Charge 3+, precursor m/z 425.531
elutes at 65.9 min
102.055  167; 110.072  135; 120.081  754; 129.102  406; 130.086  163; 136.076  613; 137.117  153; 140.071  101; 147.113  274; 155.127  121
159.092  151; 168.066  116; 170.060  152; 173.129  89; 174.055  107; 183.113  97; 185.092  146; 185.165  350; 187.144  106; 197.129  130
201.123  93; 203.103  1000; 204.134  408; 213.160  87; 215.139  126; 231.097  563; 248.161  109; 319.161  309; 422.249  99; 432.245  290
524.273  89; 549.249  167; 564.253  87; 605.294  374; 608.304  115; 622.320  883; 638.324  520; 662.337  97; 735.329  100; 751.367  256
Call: FC[Carbamidomethyl]KN[Deamidated]AEEFTK [high]
Mods: carbamidomethylation on C2 and deamidation on N4
Formula: C56H83N13O19S
Theoretical neutral mass: 1273.5649 Da
Assignments:
102.055  immonium E
120.081  immonium F
129.102  y1-H2O
130.086  y1-NH3
147.113  y1
248.161  y2
524.273  y4
564.253  y9(2+)

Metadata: The specimen is from Homo sapiens. Experimental condition: material: FFPE prostate tissue; extract: whole cell protein extract; method: super-SILAC spike-in, SAX fractionation, Q Exactive. Protein cleavage by trypsin. Fragmentation: HCD.